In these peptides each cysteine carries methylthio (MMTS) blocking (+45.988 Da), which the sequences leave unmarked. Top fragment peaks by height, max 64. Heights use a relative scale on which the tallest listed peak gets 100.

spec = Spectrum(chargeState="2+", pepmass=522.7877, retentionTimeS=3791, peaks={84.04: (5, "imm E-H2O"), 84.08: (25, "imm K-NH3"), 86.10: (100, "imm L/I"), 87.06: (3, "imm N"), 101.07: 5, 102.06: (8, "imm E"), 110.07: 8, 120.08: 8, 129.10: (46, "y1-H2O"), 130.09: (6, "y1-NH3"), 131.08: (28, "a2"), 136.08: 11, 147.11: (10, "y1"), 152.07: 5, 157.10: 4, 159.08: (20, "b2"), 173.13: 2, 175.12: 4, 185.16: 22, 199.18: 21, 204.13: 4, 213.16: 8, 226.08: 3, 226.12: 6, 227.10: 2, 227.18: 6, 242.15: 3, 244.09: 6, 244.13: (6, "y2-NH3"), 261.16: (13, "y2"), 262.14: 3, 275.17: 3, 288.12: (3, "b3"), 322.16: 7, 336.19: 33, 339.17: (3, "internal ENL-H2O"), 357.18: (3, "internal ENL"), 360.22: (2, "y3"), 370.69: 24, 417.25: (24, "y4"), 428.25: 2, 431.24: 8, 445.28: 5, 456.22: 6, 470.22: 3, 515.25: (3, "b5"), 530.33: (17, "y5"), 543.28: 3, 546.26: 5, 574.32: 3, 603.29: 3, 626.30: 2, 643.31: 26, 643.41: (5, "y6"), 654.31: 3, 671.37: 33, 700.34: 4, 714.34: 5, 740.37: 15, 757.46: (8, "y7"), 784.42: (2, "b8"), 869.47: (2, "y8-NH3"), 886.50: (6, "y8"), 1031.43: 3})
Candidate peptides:
1) SAENLIGVNK, almost certain
Modifications: none | Monoisotopic mass: 1043.5611 Da | Error: -0.3 ppm | Cleavages seen: 8 of 9 | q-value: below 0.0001 | Protein match: Tricalbin-2 (TCB2, P48231) | Protein positions: 991-1000

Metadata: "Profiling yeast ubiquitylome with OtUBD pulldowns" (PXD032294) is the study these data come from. Sample origin: Saccharomyces cerevisiae. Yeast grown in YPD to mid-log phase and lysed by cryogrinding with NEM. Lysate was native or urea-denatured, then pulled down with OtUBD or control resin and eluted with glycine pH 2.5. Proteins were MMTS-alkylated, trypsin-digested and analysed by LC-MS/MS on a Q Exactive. Sample details: material: whole cell lysate, affinity pulldown eluate; medium: YPD; time: mid-exponential phase. Enzymatic digestion was performed using trypsin. Data acquired on Q Exactive.